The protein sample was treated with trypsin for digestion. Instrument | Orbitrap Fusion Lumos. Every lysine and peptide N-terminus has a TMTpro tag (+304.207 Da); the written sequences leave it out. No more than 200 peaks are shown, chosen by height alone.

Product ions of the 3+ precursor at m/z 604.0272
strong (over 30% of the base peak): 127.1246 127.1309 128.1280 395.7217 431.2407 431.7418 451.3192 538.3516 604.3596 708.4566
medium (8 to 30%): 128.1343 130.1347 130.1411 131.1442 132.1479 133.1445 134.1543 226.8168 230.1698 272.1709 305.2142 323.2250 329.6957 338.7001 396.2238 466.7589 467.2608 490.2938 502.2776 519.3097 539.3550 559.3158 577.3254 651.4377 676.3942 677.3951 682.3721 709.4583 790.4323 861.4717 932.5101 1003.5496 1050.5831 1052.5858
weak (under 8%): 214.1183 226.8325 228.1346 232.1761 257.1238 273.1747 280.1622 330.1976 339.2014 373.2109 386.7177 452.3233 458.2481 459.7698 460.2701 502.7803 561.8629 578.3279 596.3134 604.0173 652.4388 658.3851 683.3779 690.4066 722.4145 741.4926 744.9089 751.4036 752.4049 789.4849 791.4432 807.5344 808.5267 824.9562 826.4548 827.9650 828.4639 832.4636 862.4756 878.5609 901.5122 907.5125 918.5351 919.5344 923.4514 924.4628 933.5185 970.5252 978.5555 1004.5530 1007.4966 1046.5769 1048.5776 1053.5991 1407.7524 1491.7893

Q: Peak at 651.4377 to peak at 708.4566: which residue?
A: The interval measures 57.0189 and matches glycine (G), residue mass 57.0215.

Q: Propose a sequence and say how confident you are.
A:
- NASVNAAAVGLSK | 99%

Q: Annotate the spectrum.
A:
m/z 127.1246: tag reporter
m/z 127.1309: tag reporter
m/z 538.3516: y(2)
m/z 708.4566: y(4)
m/z 128.1280: tag reporter
m/z 451.3192: y(1)
m/z 134.1543: tag reporter
m/z 577.3254: b(3)
m/z 676.3942: b(4)
m/z 128.1343: tag reporter
m/z 131.1442: tag reporter
m/z 130.1347: tag reporter
m/z 709.4583: y(4) isotope
m/z 130.1411: tag reporter
m/z 559.3158: b(3)-H2O
m/z 790.4323: b(5)
m/z 651.4377: y(3)
m/z 861.4717: b(6)
m/z 1003.5496: b(8)
m/z 539.3550: y(2) isotope
m/z 305.2142: intact tag
m/z 133.1445: tag reporter
m/z 677.3951: b(4) isotope
m/z 932.5101: b(7)
m/z 490.2938: b(2)
m/z 132.1479: tag reporter
m/z 1004.5530: b(8) isotope
m/z 578.3279: b(3) isotope
m/z 452.3233: y(1) isotope
m/z 658.3851: b(4)-H2O
m/z 214.1183: int AAA
m/z 933.5185: b(7) isotope
m/z 652.4388: y(3) isotope
m/z 862.4756: b(6) isotope
m/z 878.5609: y(6)
m/z 257.1238: int NAA
m/z 228.1346: int AVG

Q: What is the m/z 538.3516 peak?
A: For m/z 538.3516, the assignment is y(2): the last 2 residues (SK), charge 1+.